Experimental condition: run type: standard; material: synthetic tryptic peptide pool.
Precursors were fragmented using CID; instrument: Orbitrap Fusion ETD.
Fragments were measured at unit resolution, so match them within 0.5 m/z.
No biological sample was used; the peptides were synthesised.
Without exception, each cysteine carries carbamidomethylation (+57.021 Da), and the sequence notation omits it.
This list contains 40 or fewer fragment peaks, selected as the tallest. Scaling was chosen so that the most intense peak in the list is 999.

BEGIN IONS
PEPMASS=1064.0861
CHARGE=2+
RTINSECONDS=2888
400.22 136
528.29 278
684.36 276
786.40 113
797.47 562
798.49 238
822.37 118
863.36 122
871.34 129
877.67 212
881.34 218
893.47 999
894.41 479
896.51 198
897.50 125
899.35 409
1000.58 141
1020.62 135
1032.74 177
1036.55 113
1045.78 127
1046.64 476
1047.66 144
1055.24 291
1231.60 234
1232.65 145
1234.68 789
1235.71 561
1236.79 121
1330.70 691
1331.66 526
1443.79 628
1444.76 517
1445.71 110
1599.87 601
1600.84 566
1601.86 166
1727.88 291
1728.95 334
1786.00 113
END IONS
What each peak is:
400.22 y4
528.29 y5
684.36 y7
797.47 y8
896.51 y9
1234.68 y12
1600.84 y16
822.37 b8
893.47 b9
1231.60 b12
1330.70 b13
1443.79 b14
1599.87 b16
1727.88 b17
1055.24 precursor-H2O^2
798.49 y8 isotope
894.41 b9 isotope
897.50 y9 isotope
1232.65 b12 isotope
1235.71 y12 isotope
1331.66 b13 isotope
1444.76 b14 isotope
1601.86 y16 isotope
1728.95 b17 isotope
First choice: DGQIISHAAPQLVLGVQGPNL
Reliability: 90%
Mods: none; Chemical formula: C94H155N27O29; Monoisotopic mass: 2126.1484 Da; Error: +4.3 ppm; Cleavages seen: 8 of 20; Cleavage: one end was not made by the enzyme; Stretches of unproven order: D1-I5, S6-A8, P10-L12, G15-V16, G18-L21